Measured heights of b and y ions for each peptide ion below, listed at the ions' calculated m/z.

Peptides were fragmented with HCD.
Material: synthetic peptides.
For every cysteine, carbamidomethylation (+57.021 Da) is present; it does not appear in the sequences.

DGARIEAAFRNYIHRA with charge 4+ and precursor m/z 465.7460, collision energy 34
m/z: 173.0557; Int: 5.00 <b2> / m/z: 192.1111; Int: 3.00 <y3 2+> / m/z: 200.6006; Int: 4.00 <b4 2+>
m/z: 246.1561; Int: 3.00 <y2> / m/z: 321.6639; Int: 3.00 <b6 2+> / m/z: 357.1825; Int: 1.00 <b7 2+>
m/z: 383.2150; Int: 34.01 <y3> / m/z: 400.1939; Int: 10.00 <b4> / m/z: 406.8879; Int: 2.00 <y10 3+>
m/z: 496.2990; Int: 4.00 <y4> / m/z: 513.2780; Int: 6.00 <b5> / m/z: 538.7911; Int: 23.00 <y8 2+>
m/z: 539.6304; Int: 12.00 <y13 3+> / m/z: 544.2858; Int: 5.00 <b10 2+> / m/z: 563.3095; Int: 38.99 <y14 3+>
m/z: 574.3096; Int: 32.01 <y9 2+> / m/z: 582.3167; Int: 100.00 <y15 3+> / m/z: 601.3073; Int: 15.00 <b11 2+>
m/z: 609.8282; Int: 38.99 <y10 2+> / m/z: 642.3206; Int: 7.00 <b6> / m/z: 659.3624; Int: 2.00 <y5>
m/z: 674.3495; Int: 14.00 <y11 2+> / m/z: 682.8389; Int: 8.00 <b12 2+> / m/z: 713.3577; Int: 3.00 <b7>
m/z: 730.8915; Int: 4.00 <y12 2+> / m/z: 773.4053; Int: 2.00 <y6>

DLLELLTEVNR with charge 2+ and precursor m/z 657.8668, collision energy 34
m/z: 175.1190; Int: 30.00 <y1> / m/z: 229.1183; Int: 100.00 <b2> / m/z: 289.1619; Int: 11.00 <y2>
m/z: 342.2024; Int: 46.00 <b3> / m/z: 366.2060; Int: 2.00 <y6 2+> / m/z: 388.2303; Int: 27.00 <y3>
m/z: 471.2449; Int: 42.99 <b4> / m/z: 517.2729; Int: 24.00 <y4> / m/z: 584.3290; Int: 9.00 <b5>
m/z: 618.3206; Int: 89.01 <y5> / m/z: 697.4131; Int: 1.00 <b6> / m/z: 731.4046; Int: 89.99 <y6>
m/z: 798.4608; Int: 1.00 <b7> / m/z: 844.4887; Int: 81.98 <y7> / m/z: 973.5313; Int: 68.02 <y8>
m/z: 1086.6154; Int: 18.99 <y9>

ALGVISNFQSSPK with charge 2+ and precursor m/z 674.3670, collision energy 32
m/z: 147.1128; Int: 3.00 <y1> / m/z: 185.1284; Int: 56.98 <b2> / m/z: 242.1499; Int: 100.00 <b3>
m/z: 244.1656; Int: 21.00 <y2> / m/z: 331.1976; Int: 15.00 <y3> / m/z: 341.2183; Int: 50.00 <b4>
m/z: 418.2296; Int: 18.01 <y4> / m/z: 454.3024; Int: 3.00 <b5> / m/z: 504.2614; Int: 5.00 <y9 2+>
m/z: 546.2882; Int: 10.00 <y5> / m/z: 693.3566; Int: 14.00 <y6> / m/z: 807.3995; Int: 21.00 <y7>
m/z: 894.4316; Int: 93.02 <y8> / m/z: 1007.5156; Int: 95.02 <y9> / m/z: 1106.5841; Int: 6.00 <y10>
m/z: 1163.6055; Int: 39.99 <y11>